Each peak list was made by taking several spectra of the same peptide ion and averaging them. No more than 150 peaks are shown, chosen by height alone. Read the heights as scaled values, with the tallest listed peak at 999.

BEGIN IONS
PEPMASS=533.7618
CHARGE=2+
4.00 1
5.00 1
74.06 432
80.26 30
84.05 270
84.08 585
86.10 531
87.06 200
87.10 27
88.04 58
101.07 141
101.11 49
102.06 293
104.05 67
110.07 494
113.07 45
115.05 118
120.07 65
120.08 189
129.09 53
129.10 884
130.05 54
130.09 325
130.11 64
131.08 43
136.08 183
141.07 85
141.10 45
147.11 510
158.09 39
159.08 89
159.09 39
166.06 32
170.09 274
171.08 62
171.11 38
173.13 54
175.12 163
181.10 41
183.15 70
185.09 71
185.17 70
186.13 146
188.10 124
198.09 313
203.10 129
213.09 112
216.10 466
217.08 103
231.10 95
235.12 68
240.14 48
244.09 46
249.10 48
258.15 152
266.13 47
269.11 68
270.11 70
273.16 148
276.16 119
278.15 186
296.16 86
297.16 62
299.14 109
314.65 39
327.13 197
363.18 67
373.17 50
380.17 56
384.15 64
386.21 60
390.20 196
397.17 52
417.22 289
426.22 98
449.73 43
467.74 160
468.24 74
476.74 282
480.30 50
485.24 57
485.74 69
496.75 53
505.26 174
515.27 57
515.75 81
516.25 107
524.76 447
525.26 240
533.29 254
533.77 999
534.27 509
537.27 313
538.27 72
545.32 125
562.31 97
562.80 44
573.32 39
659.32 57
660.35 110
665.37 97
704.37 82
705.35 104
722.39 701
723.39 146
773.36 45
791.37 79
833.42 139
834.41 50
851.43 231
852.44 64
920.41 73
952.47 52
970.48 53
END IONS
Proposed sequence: GGTEGKFNEK
Reliability: 99%
Modifications: none | Formula: C45H71N13O17 | Monoisotopic mass: 1065.5091 Da | Matched intensity: 69%
Peak assignments: y1 at 147.11, y2 at 276.16, y3 at 390.20, y4 at 537.27, y5 at 665.37, y6 at 722.39, y7 at 851.43, y7 2+ at 426.22, y8 2+ at 476.74, y9 2+ at 505.26, b2 at 115.05, b3 at 216.10, b8 at 791.37, b9 at 920.41, y1-H2O at 129.10, y1-NH3 at 130.09, y2-H2O at 258.15, y3-NH3 at 373.17, y6-H2O at 704.37, y7-H2O at 833.42, y7-NH3 at 834.41, y7-H2O 2+ at 417.22, y8-H2O 2+ at 467.74, y9-NH3 2+ at 496.75, b3-H2O at 198.09, b4-H2O at 327.13, b5-H2O at 384.15, b7-H2O at 659.32, b8-H2O at 773.36, a2 at 87.06, a3 at 188.10, precursor-H2O 2+ at 524.76, precursor 2+ at 533.77, int GT-CO at 131.08, int GT-H2O at 141.07, int GT at 159.08, int GK at 186.13, int TE-CO at 203.10, int TE-H2O at 213.09, int TE at 231.10, int NE at 244.09, immonium T at 74.06, immonium E-H2O at 84.05, immonium K-NH3 at 84.08, immonium K at 101.11, immonium E at 102.06, immonium F at 120.08, y1-H2O isotope at 130.11, y8-H2O 2+ isotope at 468.24, precursor-H2O 2+ isotope at 525.26, precursor 2+ isotope at 534.27, y4 isotope at 538.27, y6 isotope at 723.39, y7 isotope at 852.44

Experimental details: Organism(s): Escherichia coli. Fragmentation | HCD.